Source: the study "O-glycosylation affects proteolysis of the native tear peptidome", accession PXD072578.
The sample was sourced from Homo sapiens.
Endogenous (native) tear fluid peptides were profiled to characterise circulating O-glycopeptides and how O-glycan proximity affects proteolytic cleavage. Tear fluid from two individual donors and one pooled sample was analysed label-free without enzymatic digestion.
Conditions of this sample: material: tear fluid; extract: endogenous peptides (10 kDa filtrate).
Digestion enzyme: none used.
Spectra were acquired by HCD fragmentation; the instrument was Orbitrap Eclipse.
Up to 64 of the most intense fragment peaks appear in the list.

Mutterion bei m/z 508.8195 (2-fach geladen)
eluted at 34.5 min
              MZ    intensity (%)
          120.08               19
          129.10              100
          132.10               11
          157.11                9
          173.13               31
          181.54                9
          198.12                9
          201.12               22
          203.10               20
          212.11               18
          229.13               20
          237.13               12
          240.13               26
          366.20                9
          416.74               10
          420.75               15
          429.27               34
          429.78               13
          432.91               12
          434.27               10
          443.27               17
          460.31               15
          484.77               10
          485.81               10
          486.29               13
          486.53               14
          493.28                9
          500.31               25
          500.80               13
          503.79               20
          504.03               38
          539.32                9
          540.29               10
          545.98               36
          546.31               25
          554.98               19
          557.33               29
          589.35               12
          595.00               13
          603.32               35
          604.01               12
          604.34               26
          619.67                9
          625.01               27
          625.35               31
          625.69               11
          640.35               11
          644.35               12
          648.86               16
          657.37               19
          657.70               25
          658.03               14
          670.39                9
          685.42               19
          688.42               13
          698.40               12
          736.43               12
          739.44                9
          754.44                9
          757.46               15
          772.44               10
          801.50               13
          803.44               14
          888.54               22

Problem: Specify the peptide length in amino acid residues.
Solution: 9 residues long.

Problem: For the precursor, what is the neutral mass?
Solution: (m/z − 1.00728) × 2 = 1015.624 Da.

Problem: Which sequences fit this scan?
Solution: KSIVEKSIL 0.99

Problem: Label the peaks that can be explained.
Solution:
m/z 557.33: b5
m/z 500.31: precursor-NH3++
m/z 888.54: y8
m/z 685.42: b6
m/z 443.27: b8++
m/z 460.31: y4
m/z 801.50: y7
m/z 688.42: y6
m/z 589.35: y5
m/z 132.10: y1
m/z 772.44: b7
m/z 540.29: b5-NH3
m/z 434.27: b8-H2O++
m/z 198.12: b2-H2O
m/z 539.32: b5-H2O
m/z 754.44: b7-H2O

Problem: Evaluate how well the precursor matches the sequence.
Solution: Error -3.2 ppm vs. calculated m/z 508.8211.